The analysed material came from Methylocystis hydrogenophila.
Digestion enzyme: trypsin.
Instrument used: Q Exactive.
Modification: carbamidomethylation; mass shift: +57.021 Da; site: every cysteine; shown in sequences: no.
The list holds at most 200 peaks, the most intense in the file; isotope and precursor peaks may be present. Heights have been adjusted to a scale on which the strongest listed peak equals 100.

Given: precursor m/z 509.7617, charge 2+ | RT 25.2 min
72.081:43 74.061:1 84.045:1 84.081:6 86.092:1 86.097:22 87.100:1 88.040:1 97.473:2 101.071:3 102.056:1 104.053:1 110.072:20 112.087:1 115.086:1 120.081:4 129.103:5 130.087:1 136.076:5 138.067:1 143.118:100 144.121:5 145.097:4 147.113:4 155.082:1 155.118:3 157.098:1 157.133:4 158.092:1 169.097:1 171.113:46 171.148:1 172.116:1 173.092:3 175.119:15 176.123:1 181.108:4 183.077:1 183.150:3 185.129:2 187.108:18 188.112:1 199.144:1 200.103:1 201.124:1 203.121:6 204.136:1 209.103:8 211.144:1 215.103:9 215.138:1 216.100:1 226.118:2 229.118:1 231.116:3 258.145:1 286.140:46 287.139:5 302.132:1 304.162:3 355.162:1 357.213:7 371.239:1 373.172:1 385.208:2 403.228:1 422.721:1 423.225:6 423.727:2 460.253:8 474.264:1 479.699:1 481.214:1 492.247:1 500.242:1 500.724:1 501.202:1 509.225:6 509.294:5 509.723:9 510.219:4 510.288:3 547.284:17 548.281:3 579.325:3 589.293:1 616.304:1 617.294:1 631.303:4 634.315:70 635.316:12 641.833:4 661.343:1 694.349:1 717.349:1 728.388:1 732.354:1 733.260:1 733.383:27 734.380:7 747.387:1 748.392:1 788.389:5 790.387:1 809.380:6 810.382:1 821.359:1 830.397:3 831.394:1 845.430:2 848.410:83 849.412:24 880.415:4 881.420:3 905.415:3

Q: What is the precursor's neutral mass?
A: In daltons, 1017.509, from (m/z − 1.00728) × 2.

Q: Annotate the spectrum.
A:
ion	m/z
imm V	72.081
imm E-H2O	84.045
imm D	88.040
imm E	102.056
imm R-NH3	112.087
internal-GV-CO	129.103
a2	143.118
a2 iso1	144.121
internal-GV	157.098
y1-NH3	158.092
internal-VS-H2O	169.097
b2	171.113
b2 iso1	172.116
y1	175.119
y1 iso1	176.123
internal-VS	187.108
internal-VS iso1	188.112
internal-VE-CO	201.124
internal-VD	215.103
internal-VE	229.118
a3	258.145
b3	286.140
internal-DVS	302.132
y2	304.162
a4	357.213
internal-SGVE	373.172
b4	385.208
y3	403.228
y4	460.253
y5	547.284
y6-NH3	617.294
y6	634.315
y6 iso1	635.316
y7	733.383
y7 iso1	734.380
y8-H2O	830.397
y8-H2O iso1	831.394
y8	848.410
y8 iso1	849.412

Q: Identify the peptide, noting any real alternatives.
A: AVDVSSGVER
Reliability: 99%

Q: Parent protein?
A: N-(5'-phosphoribosyl)anthranilate isomerase (trpF, A0A9W6GQQ4, Methylocystis echinoides), residues 185 to 194; the same sequence is also encoded elsewhere (other genes: 1).

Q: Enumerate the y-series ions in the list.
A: y1, y2, y3, y4, y5, y6, y7 and y8.

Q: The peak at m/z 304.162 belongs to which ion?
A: mz=304.162; ion=y2; description=the last 2 residues (ER), charge 1+

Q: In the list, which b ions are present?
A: b2, b3 and b4.